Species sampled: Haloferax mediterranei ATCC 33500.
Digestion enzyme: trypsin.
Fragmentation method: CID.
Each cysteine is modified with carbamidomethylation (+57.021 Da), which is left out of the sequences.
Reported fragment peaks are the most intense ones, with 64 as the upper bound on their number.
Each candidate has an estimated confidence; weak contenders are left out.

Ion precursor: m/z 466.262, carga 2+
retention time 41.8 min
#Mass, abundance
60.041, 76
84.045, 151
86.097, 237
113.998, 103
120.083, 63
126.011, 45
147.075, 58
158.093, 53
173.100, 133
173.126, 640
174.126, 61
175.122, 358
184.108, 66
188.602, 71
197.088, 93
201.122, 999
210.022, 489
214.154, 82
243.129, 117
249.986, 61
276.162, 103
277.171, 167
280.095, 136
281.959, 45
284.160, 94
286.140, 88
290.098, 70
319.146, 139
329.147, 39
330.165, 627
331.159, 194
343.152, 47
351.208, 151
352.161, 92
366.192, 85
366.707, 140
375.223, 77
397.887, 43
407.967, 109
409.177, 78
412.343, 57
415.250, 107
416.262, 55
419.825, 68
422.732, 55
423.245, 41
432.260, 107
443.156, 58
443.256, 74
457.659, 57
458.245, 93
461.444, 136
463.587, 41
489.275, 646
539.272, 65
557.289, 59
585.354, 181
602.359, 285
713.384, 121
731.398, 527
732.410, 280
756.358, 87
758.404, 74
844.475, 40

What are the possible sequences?
SLELGGVTR [99%]

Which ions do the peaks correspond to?
175.122 is y1, 276.162 is y2, 432.260 is y4, 489.275 is y5, 602.359 is y6, 731.398 is y7, 844.475 is y8, 201.122 is b2, 330.165 is b3, 443.256 is b4, 557.289 is b6, 158.093 is y1-NH3, 713.384 is y7-H2O, 539.272 is b6-H2O, 173.126 is a2, 415.250 is a4, 84.045 is immonium E-H2O, 86.097 is immonium L/I

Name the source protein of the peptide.
Membrane protein (HFX_1269, I3R422), residues 250 to 258.

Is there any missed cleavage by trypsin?
None.